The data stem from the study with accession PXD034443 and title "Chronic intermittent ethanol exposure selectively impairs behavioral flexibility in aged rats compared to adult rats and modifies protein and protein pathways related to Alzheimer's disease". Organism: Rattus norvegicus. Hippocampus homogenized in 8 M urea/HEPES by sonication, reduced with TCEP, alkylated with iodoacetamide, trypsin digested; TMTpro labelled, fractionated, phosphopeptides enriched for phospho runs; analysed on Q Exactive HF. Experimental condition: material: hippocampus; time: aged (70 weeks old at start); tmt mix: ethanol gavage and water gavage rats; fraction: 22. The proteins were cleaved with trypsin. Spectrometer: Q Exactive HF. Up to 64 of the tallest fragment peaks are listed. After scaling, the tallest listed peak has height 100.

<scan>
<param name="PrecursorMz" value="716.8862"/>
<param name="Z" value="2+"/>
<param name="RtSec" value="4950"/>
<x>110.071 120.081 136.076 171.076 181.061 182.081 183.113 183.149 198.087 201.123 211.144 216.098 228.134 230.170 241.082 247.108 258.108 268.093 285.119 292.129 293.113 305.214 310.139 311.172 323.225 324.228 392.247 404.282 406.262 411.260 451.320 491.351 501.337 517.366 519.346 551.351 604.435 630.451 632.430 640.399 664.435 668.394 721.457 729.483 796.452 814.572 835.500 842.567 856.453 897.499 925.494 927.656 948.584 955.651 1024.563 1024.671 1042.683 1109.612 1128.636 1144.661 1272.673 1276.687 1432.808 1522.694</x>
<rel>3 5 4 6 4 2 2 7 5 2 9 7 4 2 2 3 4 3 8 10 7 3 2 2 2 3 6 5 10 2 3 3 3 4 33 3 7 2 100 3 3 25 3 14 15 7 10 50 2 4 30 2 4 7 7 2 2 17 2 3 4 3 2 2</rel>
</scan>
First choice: [TMTpro]-SYIQEVVQY
How sure: 0.99
Modifications: a TMTpro tag on the N-terminus; Molecular formula: C60[13C]7H102N12[15N]2O20; Theoretical neutral mass: 1431.7570 Da; Matched intensity: 23%; Backbone bonds with an ion: 7 of 8; Organism: Rattus norvegicus; Order not shown by the fragments: Y2-I3
Assignments:
| m/z | ion |
|---|---|
| 925.494 | b5 |
| 668.394 | b3 |
| 796.452 | b4 |
| 292.129 | y2-H2O |
| 1024.563 | b6 |
| 293.113 | y2-NH3 |
| 392.247 | b1 |
| 136.076 | imm. Y |
| 897.499 | a5 |
| 305.214 | intact tag |
| 640.399 | a3 |
| 182.081 | y1 |
| 310.139 | y2 |